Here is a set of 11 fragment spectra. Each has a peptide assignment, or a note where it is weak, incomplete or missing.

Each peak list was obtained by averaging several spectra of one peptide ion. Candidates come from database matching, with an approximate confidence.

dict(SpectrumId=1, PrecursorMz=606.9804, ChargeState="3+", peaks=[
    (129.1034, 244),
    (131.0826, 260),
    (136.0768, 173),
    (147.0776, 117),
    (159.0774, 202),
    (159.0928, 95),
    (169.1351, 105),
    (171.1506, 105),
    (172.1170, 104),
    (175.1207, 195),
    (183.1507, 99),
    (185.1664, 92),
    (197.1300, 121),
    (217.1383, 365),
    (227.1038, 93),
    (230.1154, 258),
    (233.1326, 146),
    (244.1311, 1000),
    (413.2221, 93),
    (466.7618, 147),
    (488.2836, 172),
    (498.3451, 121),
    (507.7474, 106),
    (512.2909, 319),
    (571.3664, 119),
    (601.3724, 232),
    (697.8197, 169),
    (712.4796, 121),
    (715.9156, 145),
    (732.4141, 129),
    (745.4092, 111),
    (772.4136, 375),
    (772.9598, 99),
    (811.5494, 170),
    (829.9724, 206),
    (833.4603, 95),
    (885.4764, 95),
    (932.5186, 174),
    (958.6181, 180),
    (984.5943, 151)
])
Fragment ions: y1 at 175.1207, y4 at 488.2836, y5 at 601.3724, y6 at 732.4141, y7 at 833.4603
ID: AGDSVVLDAGTTMIELAR
Estimated confidence: good
PTMs: none | Formula: C76H131N21O28S | Bond coverage: 5 of 17

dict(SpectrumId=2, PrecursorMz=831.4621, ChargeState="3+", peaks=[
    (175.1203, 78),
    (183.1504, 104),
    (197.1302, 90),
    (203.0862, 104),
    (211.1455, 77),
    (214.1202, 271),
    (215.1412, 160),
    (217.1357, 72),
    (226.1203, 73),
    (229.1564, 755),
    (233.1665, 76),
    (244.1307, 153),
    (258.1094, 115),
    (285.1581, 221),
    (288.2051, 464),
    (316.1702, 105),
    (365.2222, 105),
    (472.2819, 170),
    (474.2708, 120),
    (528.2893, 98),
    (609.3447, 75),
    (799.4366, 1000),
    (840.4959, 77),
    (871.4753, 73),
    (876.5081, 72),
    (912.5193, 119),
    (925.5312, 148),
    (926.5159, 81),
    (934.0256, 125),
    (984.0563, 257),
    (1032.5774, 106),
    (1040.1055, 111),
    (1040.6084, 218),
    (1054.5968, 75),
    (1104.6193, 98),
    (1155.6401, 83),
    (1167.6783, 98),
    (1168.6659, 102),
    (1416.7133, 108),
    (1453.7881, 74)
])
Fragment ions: y1 at 175.1203, y2 at 288.2051, y4 at 474.2708, y7 at 799.4366, y8 at 912.5193, y9 at 1040.6084, y10 at 1155.6401, y16^2+ at 876.5081, y17^2+ at 934.0256, y19^2+ at 1040.1055, y20^2+ at 1104.6193, y22^2+ at 1168.6659, b2 at 214.1202, b3 at 285.1581, internal-IP-CO at 183.1504, internal-IP at 211.1455, internal-DK at 244.1307, internal-GAE at 258.1094
ID: (+43.01)-LGAEIVDLGKNALDKIPLDADLR
Estimated confidence: firm
PTMs: carbamylation on the N-terminus | Formula: C109H186N30O36 | Bond coverage: 13 of 22

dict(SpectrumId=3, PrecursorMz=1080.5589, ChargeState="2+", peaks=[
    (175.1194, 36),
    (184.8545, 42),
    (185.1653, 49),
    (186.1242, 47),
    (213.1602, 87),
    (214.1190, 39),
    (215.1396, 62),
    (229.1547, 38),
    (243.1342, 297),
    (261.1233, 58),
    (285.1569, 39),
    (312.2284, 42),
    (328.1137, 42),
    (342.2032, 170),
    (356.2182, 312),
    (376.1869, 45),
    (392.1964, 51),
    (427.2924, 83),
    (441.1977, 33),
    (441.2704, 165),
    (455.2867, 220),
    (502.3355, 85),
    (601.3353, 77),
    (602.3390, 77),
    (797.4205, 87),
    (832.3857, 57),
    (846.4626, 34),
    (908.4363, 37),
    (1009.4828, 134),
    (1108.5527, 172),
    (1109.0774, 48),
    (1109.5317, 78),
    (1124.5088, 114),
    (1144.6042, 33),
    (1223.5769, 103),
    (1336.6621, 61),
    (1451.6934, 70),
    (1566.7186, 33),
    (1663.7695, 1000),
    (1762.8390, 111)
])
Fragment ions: y1 at 175.1194, y4 at 502.3355, b2 at 243.1342, b3 at 356.2182, b4 at 455.2867, a2 at 215.1396, a4 at 427.2924, internal-IVV at 312.2284, internal-PDD at 328.1137, internal-EIV at 342.2032, internal-PDDI at 441.1977, internal-EIVV at 441.2704
ID: IEIVVPDDIVDTC(+31.99)VDTIIR
Estimated confidence: good
PTMs: dioxidation on C13 | Formula: C93H158N22O34S | Bond coverage: 5 of 18

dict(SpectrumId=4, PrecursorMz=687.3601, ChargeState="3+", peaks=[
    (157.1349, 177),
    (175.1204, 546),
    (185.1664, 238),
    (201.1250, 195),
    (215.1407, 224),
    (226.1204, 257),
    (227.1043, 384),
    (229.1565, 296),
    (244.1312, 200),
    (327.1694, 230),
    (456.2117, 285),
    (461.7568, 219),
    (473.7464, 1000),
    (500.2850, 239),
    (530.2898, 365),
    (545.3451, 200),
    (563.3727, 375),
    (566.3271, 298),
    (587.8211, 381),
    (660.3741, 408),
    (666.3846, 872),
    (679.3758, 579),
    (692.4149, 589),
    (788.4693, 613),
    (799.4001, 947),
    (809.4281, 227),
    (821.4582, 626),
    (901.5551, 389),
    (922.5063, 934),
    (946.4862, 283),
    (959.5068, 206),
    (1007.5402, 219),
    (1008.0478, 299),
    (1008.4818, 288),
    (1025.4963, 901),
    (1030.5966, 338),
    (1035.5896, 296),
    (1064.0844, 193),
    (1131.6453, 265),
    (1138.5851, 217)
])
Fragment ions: y1 at 175.1204, y4 at 563.3727, y5 at 692.4149, y6 at 821.4582, y7 at 922.5063, y7^2+ at 461.7568, y8 at 1035.5896, y15^2+ at 959.5068, b6 at 799.4001, b8 at 1025.4963, b9 at 1138.5851, y11-NH3^2+ at 679.3758, a2 at 244.1312, internal-LT at 215.1407, internal-PE at 227.1043
ID: (+43.01)-VEERELPELTEEFIKR
Estimated confidence: firm
PTMs: carbamylation on the N-terminus | Formula: C90H146N24O31 | Bond coverage: 8 of 15

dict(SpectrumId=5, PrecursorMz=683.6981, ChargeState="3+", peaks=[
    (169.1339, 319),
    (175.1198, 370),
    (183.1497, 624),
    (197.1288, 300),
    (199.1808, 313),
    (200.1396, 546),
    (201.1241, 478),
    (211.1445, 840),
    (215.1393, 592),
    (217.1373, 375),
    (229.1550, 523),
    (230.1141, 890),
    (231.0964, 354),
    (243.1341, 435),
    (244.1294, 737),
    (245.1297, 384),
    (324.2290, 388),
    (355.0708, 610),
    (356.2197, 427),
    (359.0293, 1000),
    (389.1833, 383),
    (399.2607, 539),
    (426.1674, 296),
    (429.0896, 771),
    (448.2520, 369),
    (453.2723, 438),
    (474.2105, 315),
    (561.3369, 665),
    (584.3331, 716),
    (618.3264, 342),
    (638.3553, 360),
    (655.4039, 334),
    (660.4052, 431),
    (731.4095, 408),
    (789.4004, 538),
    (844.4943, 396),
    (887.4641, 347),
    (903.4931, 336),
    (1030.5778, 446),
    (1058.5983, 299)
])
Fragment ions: y1 at 175.1198, y4 at 448.2520, y5 at 561.3369, y6 at 660.4052
ID: VSLM(+15.99)APYQINQQVITATR
Estimated confidence: good
PTMs: oxidation on M4 | Formula: C89H149N25O28S | Bond coverage: 4 of 17

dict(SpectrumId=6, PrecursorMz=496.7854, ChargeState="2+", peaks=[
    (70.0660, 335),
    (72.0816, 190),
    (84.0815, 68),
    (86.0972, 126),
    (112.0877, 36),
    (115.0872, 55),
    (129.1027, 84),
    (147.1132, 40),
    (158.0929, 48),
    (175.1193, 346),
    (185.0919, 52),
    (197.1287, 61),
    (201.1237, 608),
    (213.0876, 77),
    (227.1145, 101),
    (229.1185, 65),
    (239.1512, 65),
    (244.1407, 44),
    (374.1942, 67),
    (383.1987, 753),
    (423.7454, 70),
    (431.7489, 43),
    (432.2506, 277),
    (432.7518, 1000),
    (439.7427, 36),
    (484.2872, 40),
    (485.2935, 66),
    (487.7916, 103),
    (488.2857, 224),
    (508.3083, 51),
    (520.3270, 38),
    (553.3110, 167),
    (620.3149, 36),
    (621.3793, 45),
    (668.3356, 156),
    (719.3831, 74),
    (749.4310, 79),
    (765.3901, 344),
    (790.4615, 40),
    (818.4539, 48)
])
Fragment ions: y1 at 175.1193, y4 at 520.3270, y5 at 621.3793, y6 at 749.4310, b2 at 244.1407, b5 at 620.3149, b6 at 719.3831, b7 at 818.4539, y1-NH3 at 158.0929, b2-NH3 at 227.1145, a7 at 790.4615, V immonium at 72.0816, R-NH3 immonium at 112.0877
ID: SRQTFVVR
Estimated confidence: firm
PTMs: none | Formula: C43H73N15O12 | Bond coverage: 6 of 7

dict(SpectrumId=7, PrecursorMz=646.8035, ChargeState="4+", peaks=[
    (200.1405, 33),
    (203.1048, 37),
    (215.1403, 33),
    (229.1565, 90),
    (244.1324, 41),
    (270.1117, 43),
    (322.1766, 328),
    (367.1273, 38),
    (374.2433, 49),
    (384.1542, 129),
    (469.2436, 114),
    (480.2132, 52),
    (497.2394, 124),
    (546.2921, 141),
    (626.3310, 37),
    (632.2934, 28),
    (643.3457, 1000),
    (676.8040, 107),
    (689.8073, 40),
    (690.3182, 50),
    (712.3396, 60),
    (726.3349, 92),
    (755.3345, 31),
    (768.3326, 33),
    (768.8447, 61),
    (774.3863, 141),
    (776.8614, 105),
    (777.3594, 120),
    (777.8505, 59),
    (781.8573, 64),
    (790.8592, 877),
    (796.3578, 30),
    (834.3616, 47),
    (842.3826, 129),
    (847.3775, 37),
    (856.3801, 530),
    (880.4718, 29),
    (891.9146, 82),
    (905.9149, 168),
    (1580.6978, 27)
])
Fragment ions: y3 at 374.2433, y5 at 546.2921, y6 at 643.3457, y6^2+ at 322.1766, y7 at 774.3863, b2 at 203.1048, internal-PGD at 270.1117, internal-PGDN at 384.1542, internal-PGDNI at 497.2394
ID: TTDVTGTIELPEGVEMVMPGDNIK with a potassium ion in place of a proton (+37.956 Da); the site is not settled
Estimated confidence: good

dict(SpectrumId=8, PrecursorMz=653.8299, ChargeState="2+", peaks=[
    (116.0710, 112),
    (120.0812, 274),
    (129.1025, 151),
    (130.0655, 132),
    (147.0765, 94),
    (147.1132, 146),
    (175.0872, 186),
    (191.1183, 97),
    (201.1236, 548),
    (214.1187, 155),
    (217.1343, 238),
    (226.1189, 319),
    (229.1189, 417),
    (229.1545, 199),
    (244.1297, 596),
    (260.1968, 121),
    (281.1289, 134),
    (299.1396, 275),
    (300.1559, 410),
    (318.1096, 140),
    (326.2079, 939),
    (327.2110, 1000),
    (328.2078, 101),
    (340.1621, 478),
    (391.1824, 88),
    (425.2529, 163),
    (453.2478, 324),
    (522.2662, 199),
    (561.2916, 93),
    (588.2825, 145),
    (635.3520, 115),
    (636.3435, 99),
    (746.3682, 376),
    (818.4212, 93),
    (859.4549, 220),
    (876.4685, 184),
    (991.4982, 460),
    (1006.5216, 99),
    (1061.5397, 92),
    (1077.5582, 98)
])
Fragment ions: y1 at 147.1132, y3 at 391.1824, y8 at 859.4549, b2 at 229.1189, b3 at 300.1559, b5 at 561.2916, b7 at 746.3682, y1-H2O at 129.1025, a2 at 201.1236, F immonium at 120.0812
ID: DIAF(+0.98)IGQGIDEK
Estimated confidence: firm
PTMs: deamidation on F4 | Formula: C58H91N13O21 | Bond coverage: 7 of 11

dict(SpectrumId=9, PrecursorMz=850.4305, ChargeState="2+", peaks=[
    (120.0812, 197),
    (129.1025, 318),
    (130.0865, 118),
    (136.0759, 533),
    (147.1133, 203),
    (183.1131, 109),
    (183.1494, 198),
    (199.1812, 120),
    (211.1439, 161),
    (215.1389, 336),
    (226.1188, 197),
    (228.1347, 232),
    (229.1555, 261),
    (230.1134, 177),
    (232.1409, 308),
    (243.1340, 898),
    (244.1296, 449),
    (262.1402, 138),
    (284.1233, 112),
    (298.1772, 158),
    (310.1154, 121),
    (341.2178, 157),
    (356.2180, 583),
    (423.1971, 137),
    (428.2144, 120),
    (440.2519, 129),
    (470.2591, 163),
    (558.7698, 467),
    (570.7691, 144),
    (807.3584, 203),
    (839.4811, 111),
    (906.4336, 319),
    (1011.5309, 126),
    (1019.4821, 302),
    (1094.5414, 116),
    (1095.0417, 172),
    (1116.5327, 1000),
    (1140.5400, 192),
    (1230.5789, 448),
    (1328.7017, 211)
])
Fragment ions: y2 at 232.1409, y9 at 1019.4821, y10 at 1116.5327, y10^2+ at 558.7698, b2 at 243.1340, b3 at 356.2180, a2 at 215.1389, F immonium at 120.0812
ID: LELIN(+0.98)PPEEAFVDGR
Estimated confidence: good
PTMs: deamidation on N5 | Formula: C76H118N18O26 | Bond coverage: 5 of 14

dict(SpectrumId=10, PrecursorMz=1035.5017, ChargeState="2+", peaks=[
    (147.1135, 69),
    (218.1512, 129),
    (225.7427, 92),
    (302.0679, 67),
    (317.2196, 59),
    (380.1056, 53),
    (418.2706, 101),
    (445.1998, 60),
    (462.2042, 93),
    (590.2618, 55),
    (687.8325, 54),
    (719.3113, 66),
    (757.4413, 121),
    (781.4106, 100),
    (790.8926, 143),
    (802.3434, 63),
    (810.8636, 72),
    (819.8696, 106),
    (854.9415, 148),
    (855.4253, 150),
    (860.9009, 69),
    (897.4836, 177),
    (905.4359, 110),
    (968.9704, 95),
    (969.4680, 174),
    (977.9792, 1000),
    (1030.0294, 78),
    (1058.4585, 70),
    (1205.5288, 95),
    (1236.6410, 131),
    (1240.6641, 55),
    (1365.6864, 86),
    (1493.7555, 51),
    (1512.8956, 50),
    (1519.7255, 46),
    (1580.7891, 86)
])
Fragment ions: y1 at 147.1135, y2 at 218.1512, y3 at 317.2196, y4 at 418.2706, y8 at 897.4836, y11 at 1236.6410, y12 at 1365.6864, y13 at 1493.7555, y14 at 1580.7891, y14^2+ at 790.8926, y15^2+ at 854.9415
ID: M(+15.99)VDKSQETTHFGFQTVAK
Estimated confidence: firm
PTMs: oxidation on M1 | Formula: C90H140N24O30S | Bond coverage: 10 of 17

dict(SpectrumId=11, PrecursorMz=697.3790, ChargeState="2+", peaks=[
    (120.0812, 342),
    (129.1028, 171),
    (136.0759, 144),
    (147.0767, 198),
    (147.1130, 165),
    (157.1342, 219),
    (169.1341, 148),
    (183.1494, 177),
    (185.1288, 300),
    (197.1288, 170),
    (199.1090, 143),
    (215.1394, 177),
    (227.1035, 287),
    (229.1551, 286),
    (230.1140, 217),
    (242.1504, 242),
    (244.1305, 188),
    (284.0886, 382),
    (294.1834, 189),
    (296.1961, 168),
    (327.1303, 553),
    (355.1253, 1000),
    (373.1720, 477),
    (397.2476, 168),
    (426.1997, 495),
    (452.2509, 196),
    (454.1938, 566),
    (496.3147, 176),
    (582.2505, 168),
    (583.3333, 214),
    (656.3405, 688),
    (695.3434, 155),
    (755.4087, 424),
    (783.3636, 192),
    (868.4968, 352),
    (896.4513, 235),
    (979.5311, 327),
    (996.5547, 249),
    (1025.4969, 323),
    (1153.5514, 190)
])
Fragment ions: b2 at 185.1288, a2 at 157.1342, F immonium at 120.0812
ID: ALLQELC(+31.99)FGVLR
Estimated confidence: tentative
Other candidates: TPKSVEIYLSEK (speculative)
More than one peptide fits the precursor and some of the fragments.

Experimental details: The sample under study is from Escherichia coli. Fragmentation type: HCD.